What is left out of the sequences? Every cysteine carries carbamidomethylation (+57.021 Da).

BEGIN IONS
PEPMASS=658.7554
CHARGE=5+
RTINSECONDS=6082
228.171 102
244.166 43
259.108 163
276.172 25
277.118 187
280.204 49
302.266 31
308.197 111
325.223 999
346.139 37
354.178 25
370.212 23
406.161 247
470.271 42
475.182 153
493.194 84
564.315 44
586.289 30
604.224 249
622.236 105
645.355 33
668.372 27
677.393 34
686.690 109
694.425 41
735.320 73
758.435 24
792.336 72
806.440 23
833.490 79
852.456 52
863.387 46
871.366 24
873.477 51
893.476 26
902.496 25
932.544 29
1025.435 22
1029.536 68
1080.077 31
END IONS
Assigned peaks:
y2: 244.166
y6: 645.355
b18(3+): 686.690
y7: 758.435
b21(3+): 806.440
y8: 873.477
b18(2+): 1029.536
ID: RLELHPESIRDPVSALEDVFLDINSSLPK
ID confidence: 0.60
Alternatives: n/a
Neutral mass: 3288.741 Da

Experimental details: The sample is from Ectocarpus siliculosus. Sample conditions: strain: Ec32; material: histones from isolated nuclei; extract: acid-extracted histones, SDS-PAGE gel band, protease digest. Digested with trypsin. Acquired on Q Exactive HF-X with HCD.